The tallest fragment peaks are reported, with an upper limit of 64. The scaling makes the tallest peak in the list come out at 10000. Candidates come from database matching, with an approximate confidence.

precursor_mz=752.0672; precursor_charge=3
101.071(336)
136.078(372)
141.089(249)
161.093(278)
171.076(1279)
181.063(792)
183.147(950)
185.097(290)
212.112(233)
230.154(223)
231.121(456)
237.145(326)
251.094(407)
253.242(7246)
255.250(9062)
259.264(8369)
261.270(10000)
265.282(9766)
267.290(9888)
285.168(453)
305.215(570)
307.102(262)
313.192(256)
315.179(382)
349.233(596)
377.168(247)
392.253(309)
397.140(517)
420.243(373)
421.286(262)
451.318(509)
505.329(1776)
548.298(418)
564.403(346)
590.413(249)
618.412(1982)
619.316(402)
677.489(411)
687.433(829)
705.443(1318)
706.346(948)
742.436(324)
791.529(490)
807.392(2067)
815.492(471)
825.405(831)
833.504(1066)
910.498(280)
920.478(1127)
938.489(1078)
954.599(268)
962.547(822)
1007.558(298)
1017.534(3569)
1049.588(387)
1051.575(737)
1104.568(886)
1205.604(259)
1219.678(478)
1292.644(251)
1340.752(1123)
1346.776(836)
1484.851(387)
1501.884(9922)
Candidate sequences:
* (+304.21)-SLLSQESTSPLTSTQSQR	99%
Elemental formula: C87[13C]7H161N25[15N]2O36; Intensity explained: 20%; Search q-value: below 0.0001; Neutral mass: 2253.180 Da
Labelled peaks: 101.071 [imm. Q] | 285.168 [y(2)-H2O] | 305.215 [cleaved tag] | 392.253 [b(1)] | 505.329 [b(2)] | 590.413 [a(3)] | 618.412 [b(3)] | 619.316 [y(5)] | 687.433 [b(4)-H2O] | 705.443 [b(4)] | 706.346 [y(6)] | 807.392 [y(7)] | 815.492 [b(5)-H2O] | 833.504 [b(5)] | 920.478 [y(8)] | 962.547 [b(6)] | 1017.534 [y(9)] | 1049.588 [b(7)] | 1104.568 [y(10)] | 1205.604 [y(11)] | 1292.644 [y(12)]
Further peaks fit a co-eluting peptide: (+304.21)-DQYNLLK(+304.21), 2+, precursor 751.45. Ions: 451.318 [y(1)] | 548.298 [b(2)] | 564.403 [y(2)] | 677.489 [y(3)] | 791.529 [y(4)] | 825.405 [b(4)] | 938.489 [b(5)] | 954.599 [y(5)] | 1051.575 [b(6)]

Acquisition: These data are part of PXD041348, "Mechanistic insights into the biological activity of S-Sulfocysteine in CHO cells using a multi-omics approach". The sample was prepared from Cricetulus griseus. The protein sample was treated with trypsin for digestion. MS used: timsTOF Pro.